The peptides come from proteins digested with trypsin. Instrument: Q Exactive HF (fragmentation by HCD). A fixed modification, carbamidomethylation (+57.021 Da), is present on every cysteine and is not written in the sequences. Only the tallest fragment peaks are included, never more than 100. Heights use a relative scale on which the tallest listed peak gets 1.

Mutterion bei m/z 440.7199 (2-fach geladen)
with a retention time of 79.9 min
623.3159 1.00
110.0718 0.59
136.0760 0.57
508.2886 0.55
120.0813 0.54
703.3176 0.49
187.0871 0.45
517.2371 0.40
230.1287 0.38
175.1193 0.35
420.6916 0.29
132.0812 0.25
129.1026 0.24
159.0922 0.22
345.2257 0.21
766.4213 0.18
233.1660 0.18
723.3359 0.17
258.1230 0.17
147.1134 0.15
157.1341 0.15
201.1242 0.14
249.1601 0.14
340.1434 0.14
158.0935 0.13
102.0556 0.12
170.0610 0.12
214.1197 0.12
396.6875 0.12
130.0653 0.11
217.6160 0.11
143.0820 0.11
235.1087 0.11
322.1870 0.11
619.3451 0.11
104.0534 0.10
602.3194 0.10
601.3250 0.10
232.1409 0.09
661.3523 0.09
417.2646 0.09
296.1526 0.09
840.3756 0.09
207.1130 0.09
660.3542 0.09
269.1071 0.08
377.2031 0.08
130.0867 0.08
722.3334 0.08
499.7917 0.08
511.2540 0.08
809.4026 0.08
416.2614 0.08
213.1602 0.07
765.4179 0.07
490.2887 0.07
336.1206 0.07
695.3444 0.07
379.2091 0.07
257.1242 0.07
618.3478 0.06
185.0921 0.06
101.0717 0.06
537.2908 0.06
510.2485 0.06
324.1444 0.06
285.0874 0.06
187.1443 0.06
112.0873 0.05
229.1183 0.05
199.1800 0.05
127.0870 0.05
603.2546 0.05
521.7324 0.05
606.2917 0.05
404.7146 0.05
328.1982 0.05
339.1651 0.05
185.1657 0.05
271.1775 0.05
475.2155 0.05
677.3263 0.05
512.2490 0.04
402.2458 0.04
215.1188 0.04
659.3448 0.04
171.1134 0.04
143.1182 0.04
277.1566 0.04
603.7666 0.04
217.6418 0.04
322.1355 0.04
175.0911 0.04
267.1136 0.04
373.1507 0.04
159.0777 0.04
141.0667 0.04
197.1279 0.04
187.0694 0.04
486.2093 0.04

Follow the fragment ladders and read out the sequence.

The precursor appears at m/z 440.7199 with charge 2+; its neutral mass is 879.425 Da.

y ladder as read from the C-terminus, with water plus a proton (19.018) as the base:
y1 175.1193: +156.1015 = R
y3 345.2257: +170.1064 = a gap that fits A + V, or G + L/I (order open)
y4 508.2886: +163.0629 = Y
y5 623.3159: +115.0273 = D
y6 809.4026: +186.0867 = W
Last y ion to MH+: 71.03 = A

b series, read from the N-terminus, beginning at a proton (1.007):
b2 258.1230: +257.1157 = a gap that fits A + W, or E + Q (order open)
b3 373.1507: +115.0277 = D

Partial sequence: AWDY[170.1064 Da]R.

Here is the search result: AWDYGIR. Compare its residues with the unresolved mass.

170.1064 = GI (calculated 170.106)
Calculated mass 879.424 Da; observed 879.425 Da.

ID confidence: high, 99%
Fragment ions:
- 112.0873: immonium R-NH3
- 136.0760: immonium Y
- 158.0935: y1-NH3
- 159.0922: immonium W
- 175.1193: y1
- 230.1287: a2
- 258.1230: b2
- 271.1775: y2-NH3
- 328.1982: y3-NH3
- 336.1206: DYG internal
- 345.2257: y3
- 373.1507: b3
- 396.6875: y6-NH3++
- 508.2886: y4
- 606.2917: y5-NH3
- 623.3159: y5
- 809.4026: y6